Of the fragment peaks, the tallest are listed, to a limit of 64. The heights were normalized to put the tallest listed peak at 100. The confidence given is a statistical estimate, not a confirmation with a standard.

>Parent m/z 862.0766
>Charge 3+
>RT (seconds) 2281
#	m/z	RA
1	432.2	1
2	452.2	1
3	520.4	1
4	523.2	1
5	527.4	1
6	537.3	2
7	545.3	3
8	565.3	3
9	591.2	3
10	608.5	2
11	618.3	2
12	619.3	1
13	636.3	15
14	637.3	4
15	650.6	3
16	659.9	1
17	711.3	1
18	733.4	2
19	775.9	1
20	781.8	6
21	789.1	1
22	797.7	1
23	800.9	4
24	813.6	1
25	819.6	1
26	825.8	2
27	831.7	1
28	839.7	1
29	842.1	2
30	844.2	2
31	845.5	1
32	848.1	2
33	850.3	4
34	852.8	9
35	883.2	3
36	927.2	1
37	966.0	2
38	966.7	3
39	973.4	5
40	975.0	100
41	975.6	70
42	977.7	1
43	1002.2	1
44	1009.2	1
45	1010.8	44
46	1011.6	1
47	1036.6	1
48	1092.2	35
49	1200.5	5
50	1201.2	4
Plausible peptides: {"ALGC[Carbamidomethyl]YAPSSQQGAASVESSGLHSASR[Label:13C(6)]": "90%"}
Precursor mass error: +0.0 ppm
Intensity explained: 59%
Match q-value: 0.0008
From protein: Ectopic P granules protein 5 homolog (Epg5, Q80TA9)
Location: 1850-1875
Protein's organism: Mus musculus
Observed mass: 2583.208 Da
Order not fixed by the main ion series: A1-L2, P7-R26
Peak annotations:
545.3: y5-H2O
565.3: b5
636.3: b6
650.6: y20+++
781.8: y23+++
800.9: y24+++
975.0: y20++
1010.8: y21++
1092.2: y22++
1200.5: y24++

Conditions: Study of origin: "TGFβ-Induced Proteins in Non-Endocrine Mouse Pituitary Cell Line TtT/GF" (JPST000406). Organism(s): Mus musculus. The study asks which proteins are induced by TGFβ in the mouse pituitary cell line TtT/GF, which has folliculostellate and pericyte-like properties. SILAC was used: vehicle-treated cells in light medium were mixed with heavy-labelled cells treated with TGFβ or with the TGFβ receptor I inhibitor SB431542, in three experiments, with fractionated samples measured twice. Sample details: strain: TtT/GF; material: cultured cells; silac mix: vehicle (light) and TGFβ (heavy); fraction: fraction 16. enzyme=trypsin. The mass spectrometer was LTQ Orbitrap. Fragment masses are of low resolution, good to about 0.5 m/z.